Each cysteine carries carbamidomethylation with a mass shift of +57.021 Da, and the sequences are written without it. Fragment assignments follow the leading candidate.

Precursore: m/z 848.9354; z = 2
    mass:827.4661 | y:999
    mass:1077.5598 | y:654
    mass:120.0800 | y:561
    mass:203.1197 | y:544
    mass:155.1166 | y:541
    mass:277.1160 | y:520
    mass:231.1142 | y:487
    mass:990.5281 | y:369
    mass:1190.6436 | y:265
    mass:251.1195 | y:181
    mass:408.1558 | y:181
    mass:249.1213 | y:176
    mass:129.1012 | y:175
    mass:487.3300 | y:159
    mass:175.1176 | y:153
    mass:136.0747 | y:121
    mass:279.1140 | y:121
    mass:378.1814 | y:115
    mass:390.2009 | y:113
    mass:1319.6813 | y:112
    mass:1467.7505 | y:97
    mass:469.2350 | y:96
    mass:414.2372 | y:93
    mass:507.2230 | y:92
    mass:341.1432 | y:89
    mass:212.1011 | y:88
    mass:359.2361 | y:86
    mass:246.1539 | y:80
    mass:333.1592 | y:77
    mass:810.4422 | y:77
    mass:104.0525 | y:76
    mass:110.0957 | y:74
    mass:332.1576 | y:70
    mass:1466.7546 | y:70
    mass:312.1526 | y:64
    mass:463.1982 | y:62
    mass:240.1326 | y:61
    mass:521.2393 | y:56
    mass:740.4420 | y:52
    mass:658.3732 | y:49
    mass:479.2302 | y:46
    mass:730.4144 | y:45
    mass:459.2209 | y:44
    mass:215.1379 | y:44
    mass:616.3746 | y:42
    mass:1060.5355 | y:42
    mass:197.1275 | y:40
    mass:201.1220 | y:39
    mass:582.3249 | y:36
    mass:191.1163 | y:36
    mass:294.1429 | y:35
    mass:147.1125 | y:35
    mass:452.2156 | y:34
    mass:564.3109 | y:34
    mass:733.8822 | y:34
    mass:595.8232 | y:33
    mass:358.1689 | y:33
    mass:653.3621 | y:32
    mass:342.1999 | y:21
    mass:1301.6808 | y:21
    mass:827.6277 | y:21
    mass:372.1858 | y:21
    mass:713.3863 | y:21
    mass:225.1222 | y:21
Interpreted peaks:
* 175.12 = y(1)
* 246.15 = y(2)
* 359.24 = y(3)
* 487.33 = y(4)
* 616.37 = y(5)
* 730.41 = y(6)
* 827.47 = y(7)
* 414.24 = y(7)++
* 990.53 = y(8)
* 1077.56 = y(9)
* 1190.64 = y(10)
* 595.82 = y(10)++
* 1319.68 = y(11)
* 1466.75 = y(12)
* 733.88 = y(12)++
* 231.11 = b(2)
* 378.18 = b(3)
* 507.22 = b(4)
* 713.39 = y(6)-NH3
* 810.44 = y(7)-NH3
* 1060.54 = y(9)-NH3
* 1301.68 = y(11)-H2O
* 203.12 = a(2)
* 479.23 = a(4)
* 201.12 = int LS
* 212.10 = int PN
* 249.12 = int FE-CO
* 251.12 = int MF-CO
* 277.12 = int FE
* 279.11 = int MF
* 341.14 = int PNE
* 372.19 = int NEK
* 390.20 = int FEL
* 408.16 = int MFE
* 469.24 = int PNEK
* 521.24 = int MFEL
* 104.05 = immonium M
* 120.08 = immonium F
* 136.07 = immonium Y
* 1467.75 = y(12) isotope
Top hit: VMFELSYPNEKIAR
Posterior probability: 99%
Close rivals: none close
Mods: none; Molecular formula: C77H121N19O22S; Monoisotopic mass: 1695.8654 Da; Precursor mass error: -5.4 ppm; Share of listed intensity explained: 81%; Order not fixed by the main ion series: V1-M2

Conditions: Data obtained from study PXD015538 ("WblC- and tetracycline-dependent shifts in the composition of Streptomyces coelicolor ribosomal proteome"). Species: Streptomyces coelicolor A3(2). Recorded for this sample: strain: A3(2); material: 70S ribosome fraction; genotype: wblC deletion mutant; treatment: tetracycline; dose: 0.25 µg/ml; time: 2 h. The peptides come from proteins digested with trypsin. Fragmentation was carried out by HCD, with Q Exactive as the instrument.